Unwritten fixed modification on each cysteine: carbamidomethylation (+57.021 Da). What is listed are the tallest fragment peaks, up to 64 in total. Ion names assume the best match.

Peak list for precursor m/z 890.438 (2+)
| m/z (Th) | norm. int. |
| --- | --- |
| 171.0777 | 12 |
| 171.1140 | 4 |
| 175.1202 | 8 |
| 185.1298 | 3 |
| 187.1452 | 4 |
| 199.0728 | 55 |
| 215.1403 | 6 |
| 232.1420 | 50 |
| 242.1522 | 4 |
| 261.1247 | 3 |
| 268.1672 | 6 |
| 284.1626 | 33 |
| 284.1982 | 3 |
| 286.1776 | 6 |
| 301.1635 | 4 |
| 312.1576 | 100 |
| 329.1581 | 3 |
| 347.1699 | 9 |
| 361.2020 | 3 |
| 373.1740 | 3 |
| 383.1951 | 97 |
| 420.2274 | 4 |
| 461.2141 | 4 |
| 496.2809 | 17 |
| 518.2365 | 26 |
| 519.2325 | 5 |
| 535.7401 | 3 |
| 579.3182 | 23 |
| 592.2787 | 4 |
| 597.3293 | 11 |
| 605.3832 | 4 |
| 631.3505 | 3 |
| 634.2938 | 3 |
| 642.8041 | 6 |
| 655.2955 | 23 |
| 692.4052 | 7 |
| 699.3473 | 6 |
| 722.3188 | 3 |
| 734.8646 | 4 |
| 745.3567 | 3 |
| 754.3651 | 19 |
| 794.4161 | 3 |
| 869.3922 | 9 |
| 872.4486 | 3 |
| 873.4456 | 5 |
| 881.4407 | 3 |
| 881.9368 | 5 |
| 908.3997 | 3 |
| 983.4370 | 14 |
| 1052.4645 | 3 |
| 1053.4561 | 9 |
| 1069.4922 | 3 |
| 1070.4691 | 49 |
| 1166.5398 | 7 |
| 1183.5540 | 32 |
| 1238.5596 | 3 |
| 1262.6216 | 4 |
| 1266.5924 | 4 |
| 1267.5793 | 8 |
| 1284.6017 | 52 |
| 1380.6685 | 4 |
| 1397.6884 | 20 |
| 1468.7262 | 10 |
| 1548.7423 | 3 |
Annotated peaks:
* 175.1202 = y_1
* 232.1420 = y_2
* 347.1699 = y_3
* 461.2141 = y_4
* 518.2365 = y_5
* 655.2955 = y_6
* 754.3651 = y_7
* 869.3922 = y_8
* 983.4370 = y_9
* 1070.4691 = y_10
* 535.7401 = y_10^2
* 1183.5540 = y_11
* 592.2787 = y_11^2
* 1284.6017 = y_12
* 642.8041 = y_12^2
* 1397.6884 = y_13
* 699.3473 = y_13^2
* 1468.7262 = y_14
* 734.8646 = y_14^2
* 199.0728 = b_2
* 312.1576 = b_3
* 383.1951 = b_4
* 496.2809 = b_5
* 597.3293 = b_6
* 1548.7423 = b_15
* 329.1581 = y_3-H2O
* 1052.4645 = y_10-H2O
* 1266.5924 = y_12-H2O
* 1267.5793 = y_12-NH3
* 634.2938 = y_12-NH3^2
* 1380.6685 = y_13-NH3
* 579.3182 = b_6-H2O
* 692.4052 = b_7-H2O
* 171.0777 = a_2
* 284.1626 = a_3
* 881.4407 = precursor-H2O^2
* 171.1140 = internal GL
* 185.1298 = internal LA
* 187.1452 = internal LT-CO
* 215.1403 = internal LT
* 242.1522 = internal GLA
* 268.1672 = internal ALT-H2O
* 286.1776 = internal ALT
* 881.9368 = precursor-H2O^2 isotope
Top candidate: (+26.02)-DGLALTLSNDVHGNDGR 90%
Mods: an acetaldehyde adduct on the N-terminus | Calculated mass: 1778.8547 Da | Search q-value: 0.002 | Measured neutral mass: 1778.861 Da | Order not shown by the fragments: D1-G2

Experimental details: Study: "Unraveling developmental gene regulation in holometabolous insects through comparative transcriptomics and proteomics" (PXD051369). Source species: Bombyx mori. Sample conditions: material: whole animal; time: egg, freshly laid (white); stage: egg. The peptides result from digestion with trypsin. Peptides were fragmented with HCD and the spectra were recorded on Orbitrap Exploris 480.